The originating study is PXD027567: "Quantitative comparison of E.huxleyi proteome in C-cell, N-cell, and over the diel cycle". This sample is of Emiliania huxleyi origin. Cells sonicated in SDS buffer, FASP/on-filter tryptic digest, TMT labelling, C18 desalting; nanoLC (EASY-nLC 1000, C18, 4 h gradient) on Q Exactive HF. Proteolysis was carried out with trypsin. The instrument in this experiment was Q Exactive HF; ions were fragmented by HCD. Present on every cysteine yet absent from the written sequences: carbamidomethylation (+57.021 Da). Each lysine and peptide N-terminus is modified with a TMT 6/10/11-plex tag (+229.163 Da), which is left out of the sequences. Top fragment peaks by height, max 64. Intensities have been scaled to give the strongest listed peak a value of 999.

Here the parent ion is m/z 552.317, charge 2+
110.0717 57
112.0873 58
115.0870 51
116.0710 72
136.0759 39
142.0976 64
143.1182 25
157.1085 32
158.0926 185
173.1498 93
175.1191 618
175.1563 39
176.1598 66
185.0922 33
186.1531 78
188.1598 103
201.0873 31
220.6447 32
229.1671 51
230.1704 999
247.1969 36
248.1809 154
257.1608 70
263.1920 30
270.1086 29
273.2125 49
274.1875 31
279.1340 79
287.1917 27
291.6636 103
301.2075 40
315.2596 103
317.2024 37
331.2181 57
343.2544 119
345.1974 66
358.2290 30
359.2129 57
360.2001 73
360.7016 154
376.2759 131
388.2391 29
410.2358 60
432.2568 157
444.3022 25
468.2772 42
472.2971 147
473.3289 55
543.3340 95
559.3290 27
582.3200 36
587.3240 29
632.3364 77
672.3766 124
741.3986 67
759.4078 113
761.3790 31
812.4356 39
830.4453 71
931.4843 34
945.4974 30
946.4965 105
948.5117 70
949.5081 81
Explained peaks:
imm R-NH3	112.0873
y1-H2O+	157.1085
y1-NH3+	158.0926
y1+	175.1191
whole tag	230.1704
y2-NH3+	257.1608
y2+	274.1875
a1+	315.2596
b1+	343.2544
y4+	432.2568
a2+	444.3022
b2+	472.2971
b3+	543.3340
y6+	632.3364
b4+	672.3766
b5-H2O+	741.3986
b5+	759.4078
y7+	761.3790
b6-H2O+	812.4356
b6+	830.4453
What it could be:
- LEAESAVR (prob. 99%)
Mods: only the fixed ones
Formula: C44[13C]4H83N12[15N]O16
Calculated mass: 1102.6185 Da
Backbone bonds with an ion: 7 of 7
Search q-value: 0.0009
Order not fixed by the main ion series: none